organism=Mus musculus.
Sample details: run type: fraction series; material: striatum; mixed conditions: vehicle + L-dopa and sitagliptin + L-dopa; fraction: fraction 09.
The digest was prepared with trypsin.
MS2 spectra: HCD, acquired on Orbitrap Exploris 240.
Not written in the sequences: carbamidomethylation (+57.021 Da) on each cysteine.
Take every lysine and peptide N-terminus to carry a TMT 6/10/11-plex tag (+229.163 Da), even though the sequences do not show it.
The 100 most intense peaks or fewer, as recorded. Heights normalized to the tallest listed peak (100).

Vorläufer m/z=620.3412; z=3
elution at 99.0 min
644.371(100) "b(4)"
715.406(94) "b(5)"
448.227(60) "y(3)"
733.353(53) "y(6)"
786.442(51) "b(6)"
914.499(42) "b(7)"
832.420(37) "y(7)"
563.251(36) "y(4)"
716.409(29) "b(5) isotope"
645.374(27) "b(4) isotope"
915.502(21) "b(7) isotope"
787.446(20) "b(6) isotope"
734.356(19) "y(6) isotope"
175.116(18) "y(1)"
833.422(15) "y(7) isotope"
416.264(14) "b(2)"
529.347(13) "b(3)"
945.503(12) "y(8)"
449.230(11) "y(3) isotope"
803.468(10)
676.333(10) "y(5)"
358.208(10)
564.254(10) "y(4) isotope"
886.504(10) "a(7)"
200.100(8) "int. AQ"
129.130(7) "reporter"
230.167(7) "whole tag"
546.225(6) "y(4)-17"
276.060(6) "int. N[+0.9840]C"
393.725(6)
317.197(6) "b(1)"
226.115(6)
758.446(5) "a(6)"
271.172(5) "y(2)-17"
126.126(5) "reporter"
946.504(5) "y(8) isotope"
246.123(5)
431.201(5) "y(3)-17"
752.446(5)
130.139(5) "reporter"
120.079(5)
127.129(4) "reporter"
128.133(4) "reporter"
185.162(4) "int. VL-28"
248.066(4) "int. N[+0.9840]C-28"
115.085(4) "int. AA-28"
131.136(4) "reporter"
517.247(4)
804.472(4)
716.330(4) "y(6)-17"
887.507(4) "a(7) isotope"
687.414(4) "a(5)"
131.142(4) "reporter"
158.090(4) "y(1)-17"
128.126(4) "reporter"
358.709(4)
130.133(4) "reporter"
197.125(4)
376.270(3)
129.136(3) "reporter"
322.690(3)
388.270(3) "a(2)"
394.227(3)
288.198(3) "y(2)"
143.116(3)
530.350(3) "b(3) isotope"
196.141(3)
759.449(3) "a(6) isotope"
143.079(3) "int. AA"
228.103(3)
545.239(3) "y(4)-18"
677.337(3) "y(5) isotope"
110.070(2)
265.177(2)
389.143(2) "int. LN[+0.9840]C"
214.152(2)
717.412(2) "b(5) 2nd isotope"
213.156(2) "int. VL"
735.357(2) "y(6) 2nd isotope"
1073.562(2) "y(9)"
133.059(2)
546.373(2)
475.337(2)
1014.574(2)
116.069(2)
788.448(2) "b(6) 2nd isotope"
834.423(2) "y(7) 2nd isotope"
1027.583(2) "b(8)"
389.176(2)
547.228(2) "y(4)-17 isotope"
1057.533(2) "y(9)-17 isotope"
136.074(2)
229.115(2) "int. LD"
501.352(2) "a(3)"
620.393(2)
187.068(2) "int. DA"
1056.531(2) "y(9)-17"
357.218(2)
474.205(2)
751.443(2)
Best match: SVLDAAQIVGLN[+0.9840]CLR
Probability correct: 0.99
Calculated monoisotopic mass: 1858.0185 Da
Error: -9.0 ppm
Matched intensity: 89%
Backbone bonds with an ion: 14 of 14
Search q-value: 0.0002
Protein: Heat shock protein 105 kDa (Hsph1, Q61699)
Residues: 155-169
Species: Mus musculus
Neutral mass: 1858.002 Da